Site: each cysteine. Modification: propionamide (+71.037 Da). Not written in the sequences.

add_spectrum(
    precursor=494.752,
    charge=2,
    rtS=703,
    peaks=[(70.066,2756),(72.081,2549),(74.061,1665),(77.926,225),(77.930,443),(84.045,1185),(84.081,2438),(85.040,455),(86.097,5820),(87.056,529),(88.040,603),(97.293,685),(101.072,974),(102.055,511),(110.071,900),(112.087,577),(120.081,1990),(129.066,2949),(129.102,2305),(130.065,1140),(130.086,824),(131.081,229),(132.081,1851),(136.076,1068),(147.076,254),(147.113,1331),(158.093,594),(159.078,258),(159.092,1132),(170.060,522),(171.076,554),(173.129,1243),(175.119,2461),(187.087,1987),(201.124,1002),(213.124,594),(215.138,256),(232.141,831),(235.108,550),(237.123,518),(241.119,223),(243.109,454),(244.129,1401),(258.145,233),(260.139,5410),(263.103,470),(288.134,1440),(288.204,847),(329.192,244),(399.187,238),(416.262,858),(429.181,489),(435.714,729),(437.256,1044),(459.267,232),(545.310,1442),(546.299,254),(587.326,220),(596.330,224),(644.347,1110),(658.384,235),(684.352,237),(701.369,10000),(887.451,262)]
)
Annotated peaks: [(175.119, "y1 +R"), (232.141, "y2 +G"), (459.267, "y4 +NI"), (587.326, "y5 +Q"), (644.347, "y6 +G"), (701.369, "y7 +G"), (887.451, "y8 +W"), (288.134, "b2 +TW"), (158.093, "y1-NH3"), (435.714, "y8-NH3 2+"), (74.061, "a1"), (260.139, "a2"), (243.109, "QN internal"), (84.045, "immonium Q-NH3"), (86.097, "immonium L/I"), (87.056, "immonium N"), (101.072, "immonium Q"), (112.087, "immonium R-NH3"), (159.092, "immonium W")]
Peptide: TWGGQNIGR (secure, 99%)
Elemental formula: C42H65N15O13 | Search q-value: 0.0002 | Protein match: Filamin-A (FLNA, P21333) | Precursor neutral mass: 987.489 Da | Specificity: one end was not made by the enzyme | Residues the ladder does not order: N6-I7

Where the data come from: Sample source (organism): Homo sapiens. Digestion protease: trypsin. Instrument: Q Exactive; fragmentation: HCD.